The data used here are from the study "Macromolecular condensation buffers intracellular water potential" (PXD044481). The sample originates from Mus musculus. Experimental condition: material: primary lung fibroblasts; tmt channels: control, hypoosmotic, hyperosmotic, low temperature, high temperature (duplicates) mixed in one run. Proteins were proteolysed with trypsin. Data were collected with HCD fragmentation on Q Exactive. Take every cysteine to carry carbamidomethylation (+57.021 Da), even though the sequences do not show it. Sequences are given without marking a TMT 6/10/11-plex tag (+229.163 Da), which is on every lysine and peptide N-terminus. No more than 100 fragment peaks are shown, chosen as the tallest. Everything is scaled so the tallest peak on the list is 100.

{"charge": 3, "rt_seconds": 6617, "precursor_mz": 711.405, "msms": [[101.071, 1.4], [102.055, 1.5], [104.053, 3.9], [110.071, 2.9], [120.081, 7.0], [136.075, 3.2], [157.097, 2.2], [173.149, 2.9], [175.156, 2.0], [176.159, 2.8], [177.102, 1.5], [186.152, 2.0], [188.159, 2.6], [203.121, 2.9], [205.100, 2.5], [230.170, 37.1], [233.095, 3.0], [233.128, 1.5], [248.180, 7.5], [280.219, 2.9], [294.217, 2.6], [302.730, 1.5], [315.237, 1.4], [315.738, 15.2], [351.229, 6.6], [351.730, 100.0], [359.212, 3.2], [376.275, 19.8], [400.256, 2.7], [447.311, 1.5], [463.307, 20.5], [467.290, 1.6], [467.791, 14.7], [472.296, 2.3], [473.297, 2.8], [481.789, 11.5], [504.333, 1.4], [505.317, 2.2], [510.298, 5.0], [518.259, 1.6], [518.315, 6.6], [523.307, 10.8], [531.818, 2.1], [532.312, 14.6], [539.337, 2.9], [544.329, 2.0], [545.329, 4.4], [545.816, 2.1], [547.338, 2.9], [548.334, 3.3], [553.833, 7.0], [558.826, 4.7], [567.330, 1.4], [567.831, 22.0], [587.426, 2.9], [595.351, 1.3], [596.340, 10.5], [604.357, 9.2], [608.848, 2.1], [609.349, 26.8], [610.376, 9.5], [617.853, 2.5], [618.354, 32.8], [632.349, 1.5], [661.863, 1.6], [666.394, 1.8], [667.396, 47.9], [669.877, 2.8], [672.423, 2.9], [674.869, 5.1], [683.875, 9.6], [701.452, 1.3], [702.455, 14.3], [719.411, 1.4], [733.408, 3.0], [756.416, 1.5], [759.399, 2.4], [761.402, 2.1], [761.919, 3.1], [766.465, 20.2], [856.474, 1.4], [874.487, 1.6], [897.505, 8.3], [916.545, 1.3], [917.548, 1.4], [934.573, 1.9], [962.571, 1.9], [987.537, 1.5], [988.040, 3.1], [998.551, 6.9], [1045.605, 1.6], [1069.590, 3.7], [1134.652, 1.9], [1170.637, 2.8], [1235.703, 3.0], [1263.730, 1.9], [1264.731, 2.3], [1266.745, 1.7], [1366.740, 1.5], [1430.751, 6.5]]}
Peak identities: 104.053 imm M | 120.081 imm F | 136.075 imm Y | 157.097 VG internal | 205.100 TM-28 internal | 230.170 whole tag | 233.095 TM internal | 294.217 b1^2 | 351.730 b2^2 | 376.275 y1 | 400.256 b3^2 | 463.307 y2 | 481.789 b4^2 | 523.307 b5-18^2 | 532.312 b5^2 | 558.826 b6-18^2 | 567.831 b6^2 | 587.426 b1 | 609.349 b7-18^2 | 610.376 y3 | 618.354 b7^2 | 667.396 y4 | 674.869 b8-18^2 | 683.875 b8^2 | 702.455 b2 | 733.408 b9^2 | 761.919 b10^2 | 766.465 y5 | 897.505 y6 | 934.573 a4 | 962.571 b4 | 998.551 y7 | 1045.605 b5-18 | 1069.590 y8 | 1134.652 b6 | 1170.637 y9 | 1235.703 b7 | 1366.740 b8 | 1430.751 y11
Putative peptide: KDPYTATMVGFSK
Confidence: high
Share of listed intensity explained: 72%
Bond coverage: 12 of 12
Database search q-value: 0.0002
Neutral mass: 2131.193 Da
Residues the ladder does not order: none